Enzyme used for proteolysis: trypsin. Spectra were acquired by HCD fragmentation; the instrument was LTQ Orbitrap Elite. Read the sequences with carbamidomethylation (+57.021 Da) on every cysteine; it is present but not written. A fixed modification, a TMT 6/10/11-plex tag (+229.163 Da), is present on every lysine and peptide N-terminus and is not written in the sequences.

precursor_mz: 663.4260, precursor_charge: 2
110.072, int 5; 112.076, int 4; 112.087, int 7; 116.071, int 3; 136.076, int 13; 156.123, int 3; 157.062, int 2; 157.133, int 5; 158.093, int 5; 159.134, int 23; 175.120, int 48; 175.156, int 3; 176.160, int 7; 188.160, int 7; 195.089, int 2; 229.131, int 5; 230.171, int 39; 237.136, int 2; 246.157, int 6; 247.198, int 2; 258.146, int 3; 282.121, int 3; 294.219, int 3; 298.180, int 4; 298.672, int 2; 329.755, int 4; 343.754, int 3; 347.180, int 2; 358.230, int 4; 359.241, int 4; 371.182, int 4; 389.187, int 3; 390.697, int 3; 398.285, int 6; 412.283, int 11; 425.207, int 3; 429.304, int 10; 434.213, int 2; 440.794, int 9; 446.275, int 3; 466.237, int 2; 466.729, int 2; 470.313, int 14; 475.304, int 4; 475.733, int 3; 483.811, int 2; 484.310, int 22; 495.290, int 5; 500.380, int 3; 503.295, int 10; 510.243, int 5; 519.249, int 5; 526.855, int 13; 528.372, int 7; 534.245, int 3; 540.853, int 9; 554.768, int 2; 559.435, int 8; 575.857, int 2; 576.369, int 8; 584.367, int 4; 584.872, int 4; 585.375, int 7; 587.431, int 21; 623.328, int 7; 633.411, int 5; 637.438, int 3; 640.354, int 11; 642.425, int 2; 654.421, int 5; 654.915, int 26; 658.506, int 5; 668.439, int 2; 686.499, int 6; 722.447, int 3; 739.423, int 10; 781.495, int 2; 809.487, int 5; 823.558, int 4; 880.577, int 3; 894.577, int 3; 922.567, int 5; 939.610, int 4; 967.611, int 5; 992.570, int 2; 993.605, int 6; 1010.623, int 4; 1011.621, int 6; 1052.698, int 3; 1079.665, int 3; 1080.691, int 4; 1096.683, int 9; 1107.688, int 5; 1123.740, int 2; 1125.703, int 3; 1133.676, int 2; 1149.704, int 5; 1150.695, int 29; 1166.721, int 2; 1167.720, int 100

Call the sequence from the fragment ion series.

The precursor's neutral mass is 1324.837 Da, given m/z 663.4260 and charge 2+.

y series, reading in from the C-terminus, initial value water plus a proton (19.018):
y1 175.120: +156.102 = R
y2 246.157: +71.037 = A
y3 359.241: +113.084 = L/I
y4 446.275: +87.034 = S
y5 503.295: +57.020 = G
y6 640.354: +137.059 = H
y7 739.423: +99.069 = V
MH+ - last y ion: 586.42 = K(+229.16) with the terminal +229.16

We read the b series from the N-terminus, starting from a proton (1.007):
b1 587.431: +586.424 = K(+229.16) with the terminal +229.16
b2 686.499: +99.068 = V
b3 823.558: +137.059 = H
b4 880.577: +57.019 = G
b5 967.611: +87.034 = S
b6 1080.691: +113.080 = L/I
The gap from the last b ion to the whole peptide (MH+, less water) is 227.14, which corresponds to a gap (could be A + R, or L/I + N, or Q + V, in either order)

Result: KVHGSLAR, 1324.834 Da (calculated). Telling L from I takes more than these masses.

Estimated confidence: 0.99
What each peak is: imm(H) 110.072, imm(R-NH3) 112.087, y1-NH3 158.093, y1 175.120, y2-NH3 229.131, whole tag 230.171, y2 246.157, internal GSL 258.146, internal HGS 282.121, y3 359.241, b4 2+ 440.794, y4 446.275, b5-H2O 2+ 475.304, b5 2+ 484.310, y5 503.295, b6 2+ 540.853, a1 559.435, b7 2+ 576.369, b1 587.431, y6-NH3 623.328, y6 640.354, p-H2O 2+ 654.421, p-NH3 2+ 654.915, a2 658.506, b2 686.499, y7 739.423, b3 823.558, b4 880.577, b5 967.611, a6 1052.698, b6 1080.691